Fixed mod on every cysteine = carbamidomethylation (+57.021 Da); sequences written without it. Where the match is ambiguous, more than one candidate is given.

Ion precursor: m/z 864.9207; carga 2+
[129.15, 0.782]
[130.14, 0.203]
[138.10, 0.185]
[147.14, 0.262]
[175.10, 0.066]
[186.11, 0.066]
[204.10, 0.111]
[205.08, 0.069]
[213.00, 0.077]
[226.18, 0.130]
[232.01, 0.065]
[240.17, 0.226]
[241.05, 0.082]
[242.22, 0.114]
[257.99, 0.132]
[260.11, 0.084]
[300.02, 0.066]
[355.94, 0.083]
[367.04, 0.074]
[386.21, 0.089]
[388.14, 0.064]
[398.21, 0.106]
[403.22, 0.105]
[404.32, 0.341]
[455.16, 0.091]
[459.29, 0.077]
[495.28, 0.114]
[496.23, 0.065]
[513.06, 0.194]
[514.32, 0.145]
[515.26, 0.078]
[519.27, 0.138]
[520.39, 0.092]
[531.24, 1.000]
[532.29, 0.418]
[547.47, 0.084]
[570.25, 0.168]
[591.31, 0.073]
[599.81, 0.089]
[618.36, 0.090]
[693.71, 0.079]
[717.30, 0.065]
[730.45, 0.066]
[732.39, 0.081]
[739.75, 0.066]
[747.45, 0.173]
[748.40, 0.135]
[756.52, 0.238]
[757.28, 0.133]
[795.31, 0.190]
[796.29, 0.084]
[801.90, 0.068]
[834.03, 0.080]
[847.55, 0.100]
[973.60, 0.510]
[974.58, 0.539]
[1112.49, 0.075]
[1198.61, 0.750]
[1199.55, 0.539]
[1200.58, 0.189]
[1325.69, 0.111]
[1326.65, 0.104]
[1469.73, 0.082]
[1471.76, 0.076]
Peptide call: KEASDPQPEEVDGSLK
Confidence in the match: secure, 99%
Elemental formula: C72H117N19O30
Calculated mass: 1727.8214 Da
Precursor mass error: +3.2 ppm
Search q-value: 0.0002
Order not shown by the fragments: K1-E2, A3-D5, P6-Q7, P8-E9, G13-S14
Fragment ions: 147.14 y1 +K; 260.11 y2 +L; 404.32 y4 +GS; 519.27 y5 +D; 618.36 y6 +V; 747.45 y7 +E; 973.60 y9 +PE; 1198.61 y11 +PQ; 599.81 y11++; 1471.76 y14 +ASD; 531.24 b5; 756.52 b7 +PQ; 1325.69 b12; 1469.73 b14 +GS; 129.15 y1-H2O; 242.22 y2-H2O; 386.21 y4-H2O; 730.45 y7-NH3; 240.17 b2-H2O; 398.21 b4-H2O; 514.32 b5-NH3; 388.14 a4; 532.29 b5 isotope; 1199.55 y11 isotope; 1326.65 b12 isotope

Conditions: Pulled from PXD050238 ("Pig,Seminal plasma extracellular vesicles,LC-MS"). Biological source: Sus scrofa domesticus. Sample details: strain: Yorkshire; material: seminal plasma extracellular vesicles; extract: ultracentrifugation-isolated vesicles, urea lysis, FASP trypsin digest. Protein digestion was performed with trypsin. Acquisition: HCD on Orbitrap Fusion. The fragment scans are low resolution (about ±0.5 m/z).